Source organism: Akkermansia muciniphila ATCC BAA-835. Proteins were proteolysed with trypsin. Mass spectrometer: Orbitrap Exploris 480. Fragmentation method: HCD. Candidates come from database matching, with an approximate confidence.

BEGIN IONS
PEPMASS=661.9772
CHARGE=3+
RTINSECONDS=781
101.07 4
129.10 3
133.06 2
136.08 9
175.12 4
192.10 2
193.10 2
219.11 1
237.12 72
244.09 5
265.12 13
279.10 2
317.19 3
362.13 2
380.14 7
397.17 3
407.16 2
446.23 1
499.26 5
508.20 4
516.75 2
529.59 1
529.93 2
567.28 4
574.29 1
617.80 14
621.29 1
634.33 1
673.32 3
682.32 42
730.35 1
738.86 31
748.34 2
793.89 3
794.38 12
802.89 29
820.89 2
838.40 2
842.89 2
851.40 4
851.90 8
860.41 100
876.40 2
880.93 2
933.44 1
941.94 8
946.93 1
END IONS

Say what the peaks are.
y14^2+ (860.41); a2 (237.12); y11^2+ (682.32); y12^2+ (738.86); y13^2+ (802.89); y10^2+ (617.80); b2 (265.12); y13-17^2+ (794.38); immonium Y (136.08); y14-17^2+ (851.90); y15^2+ (941.94); b3 (380.14); internal DQ (244.09); immonium Q (101.07); b4 (508.20); y1 (175.12); y9^2+ (567.28); y14-18^2+ (851.40); y11-18^2+ (673.32); y13-18^2+ (793.89); y3 (317.19); internal YD (279.10); y8^2+ (516.75); y7 (876.40); internal YDQ (407.16); y6 (748.34); b3-18 (362.13); y5 (574.29); y4 (446.23); b5 (621.29); y12-17^2+ (730.35)

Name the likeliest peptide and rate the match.
TYDQIETTRQC(pam)QEAAR (90%)

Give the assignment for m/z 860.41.
m/z 860.41 is identified as y14^2+, representing the last 14 residues (DQIETTRQCQEAAR), charge 2+.

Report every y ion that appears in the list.
y1, y3, y4, y5, y6, y7, y8, y9, y10, y11, y12, y13, y14 and y15.